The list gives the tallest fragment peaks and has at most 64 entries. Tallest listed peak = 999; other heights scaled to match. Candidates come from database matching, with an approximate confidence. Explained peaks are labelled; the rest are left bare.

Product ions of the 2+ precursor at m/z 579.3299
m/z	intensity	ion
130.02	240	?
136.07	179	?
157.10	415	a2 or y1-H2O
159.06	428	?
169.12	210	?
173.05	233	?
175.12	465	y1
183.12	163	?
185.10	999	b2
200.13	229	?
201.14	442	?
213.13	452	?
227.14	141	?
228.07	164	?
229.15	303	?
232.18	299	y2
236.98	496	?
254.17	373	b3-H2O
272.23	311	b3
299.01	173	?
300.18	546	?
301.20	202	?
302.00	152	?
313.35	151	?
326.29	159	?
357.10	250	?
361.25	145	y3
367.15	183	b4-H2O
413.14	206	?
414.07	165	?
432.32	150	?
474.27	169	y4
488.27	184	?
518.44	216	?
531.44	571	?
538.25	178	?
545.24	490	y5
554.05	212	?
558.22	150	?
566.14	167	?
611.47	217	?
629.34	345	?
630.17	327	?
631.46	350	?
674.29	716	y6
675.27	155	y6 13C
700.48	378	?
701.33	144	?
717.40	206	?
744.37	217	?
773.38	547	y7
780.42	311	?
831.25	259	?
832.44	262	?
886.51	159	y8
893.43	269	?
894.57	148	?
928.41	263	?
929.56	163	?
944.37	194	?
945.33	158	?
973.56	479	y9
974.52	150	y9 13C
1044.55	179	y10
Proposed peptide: LASLVEAIEGR
Confidence: high
Molecular formula: C50H88N14O17
Precursor mass error: +0.1 ppm
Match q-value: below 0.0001
Species: Mycolicibacterium smegmatis
Residues the ladder does not order: none

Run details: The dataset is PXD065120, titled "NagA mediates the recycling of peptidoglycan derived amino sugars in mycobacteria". The sample comes from Mycolicibacterium smegmatis. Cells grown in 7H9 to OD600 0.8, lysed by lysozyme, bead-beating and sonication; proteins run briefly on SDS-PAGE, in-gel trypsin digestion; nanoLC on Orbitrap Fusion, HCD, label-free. Proteins were cut into peptides with trypsin. Mass spectrometer: Orbitrap Fusion. Fragments were measured at unit resolution, so match them within 0.5 m/z.